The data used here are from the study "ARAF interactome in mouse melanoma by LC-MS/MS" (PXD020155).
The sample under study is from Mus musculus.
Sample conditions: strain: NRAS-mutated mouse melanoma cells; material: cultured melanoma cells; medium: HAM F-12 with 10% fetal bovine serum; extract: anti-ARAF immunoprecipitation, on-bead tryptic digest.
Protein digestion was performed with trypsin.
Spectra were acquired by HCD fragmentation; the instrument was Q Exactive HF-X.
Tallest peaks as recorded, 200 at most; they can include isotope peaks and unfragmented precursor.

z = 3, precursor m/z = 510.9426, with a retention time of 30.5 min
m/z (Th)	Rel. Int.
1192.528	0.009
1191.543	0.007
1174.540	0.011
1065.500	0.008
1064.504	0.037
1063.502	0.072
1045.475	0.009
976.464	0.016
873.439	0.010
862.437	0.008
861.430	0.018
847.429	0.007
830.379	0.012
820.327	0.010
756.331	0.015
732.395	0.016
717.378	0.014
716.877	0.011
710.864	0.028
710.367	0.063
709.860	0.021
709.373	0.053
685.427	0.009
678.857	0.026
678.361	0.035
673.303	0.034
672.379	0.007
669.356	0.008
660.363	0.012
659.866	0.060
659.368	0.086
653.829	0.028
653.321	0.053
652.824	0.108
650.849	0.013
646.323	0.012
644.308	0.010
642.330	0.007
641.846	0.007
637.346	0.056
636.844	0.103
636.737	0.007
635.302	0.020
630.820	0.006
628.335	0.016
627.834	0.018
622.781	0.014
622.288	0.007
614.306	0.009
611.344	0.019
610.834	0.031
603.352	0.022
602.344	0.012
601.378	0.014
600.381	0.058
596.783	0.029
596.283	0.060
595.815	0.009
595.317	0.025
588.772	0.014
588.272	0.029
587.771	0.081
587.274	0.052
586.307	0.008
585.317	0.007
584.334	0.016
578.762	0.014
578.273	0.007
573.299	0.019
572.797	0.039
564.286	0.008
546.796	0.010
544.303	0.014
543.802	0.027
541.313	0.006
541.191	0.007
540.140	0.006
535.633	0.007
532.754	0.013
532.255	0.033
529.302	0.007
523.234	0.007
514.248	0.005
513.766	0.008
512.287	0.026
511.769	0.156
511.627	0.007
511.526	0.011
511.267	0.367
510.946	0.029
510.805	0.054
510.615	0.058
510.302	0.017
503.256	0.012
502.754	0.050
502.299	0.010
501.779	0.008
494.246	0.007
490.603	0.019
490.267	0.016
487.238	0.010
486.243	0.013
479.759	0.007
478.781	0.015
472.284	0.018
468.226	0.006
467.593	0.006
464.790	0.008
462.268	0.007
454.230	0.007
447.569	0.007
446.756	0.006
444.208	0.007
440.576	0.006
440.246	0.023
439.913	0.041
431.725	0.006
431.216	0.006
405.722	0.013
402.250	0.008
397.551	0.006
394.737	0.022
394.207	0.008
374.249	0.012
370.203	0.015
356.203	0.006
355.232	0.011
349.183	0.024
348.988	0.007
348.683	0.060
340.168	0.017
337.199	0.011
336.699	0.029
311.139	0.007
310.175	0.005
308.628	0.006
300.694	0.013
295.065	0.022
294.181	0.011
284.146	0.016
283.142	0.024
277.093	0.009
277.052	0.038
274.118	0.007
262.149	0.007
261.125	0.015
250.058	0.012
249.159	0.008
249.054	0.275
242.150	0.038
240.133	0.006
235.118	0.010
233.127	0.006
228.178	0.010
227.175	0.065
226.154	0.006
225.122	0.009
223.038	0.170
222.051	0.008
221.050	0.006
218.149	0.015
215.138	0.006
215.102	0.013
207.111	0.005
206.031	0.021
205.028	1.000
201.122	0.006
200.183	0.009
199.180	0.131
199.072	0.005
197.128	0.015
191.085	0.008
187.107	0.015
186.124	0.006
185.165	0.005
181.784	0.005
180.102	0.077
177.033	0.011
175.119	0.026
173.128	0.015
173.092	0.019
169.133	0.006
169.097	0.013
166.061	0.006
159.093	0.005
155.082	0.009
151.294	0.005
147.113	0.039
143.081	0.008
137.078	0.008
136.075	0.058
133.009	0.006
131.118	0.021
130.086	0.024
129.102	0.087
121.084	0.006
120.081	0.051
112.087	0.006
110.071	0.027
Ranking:
* ILIQSDEETQRAK (prob. 0.99)
Formula: C64H111N19O24
Monoisotopic mass: 1529.8049 Da
Precursor error: +0.7 ppm
Share of listed intensity explained: 21%
Bond coverage: 12 of 12
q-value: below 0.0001
Source protein: Uracil phosphoribosyltransferase homolog (Uprt, B1AVZ0)
Position in protein: 208-220
Taxon: Mus musculus
Order taken from the database: none
Identified fragments:
immonium R-NH3 112.087
y1-H2O 129.102
y1-NH3 130.086
y1 147.113
a2 199.180
a2 iso1 200.183
y2-NH3 201.122
y2 218.149
b2 227.175
b2 iso1 228.178
int LIQ 355.232
int QRA 356.203
y3 374.249
y7++ 431.216
int IQSD 444.208
y4 502.299
y9++ 532.255
y9++ iso1 532.754
y10-H2O++ 587.274
y10-NH3++ 587.771
y10-NH3++ iso1 588.272
y10-NH3++ iso2 588.772
y10++ 596.283
y10++ iso1 596.783
y5 603.352
y11-NH3++ 644.308
y11++ 652.824
y11++ iso1 653.321
y12++ 709.373
y6 732.395
y7 861.430
y7 iso1 862.437
y8 976.464
y9-H2O 1045.475
y9 1063.502
y9 iso1 1064.504
y9 iso2 1065.500
y10-NH3 1174.540
y10 1191.543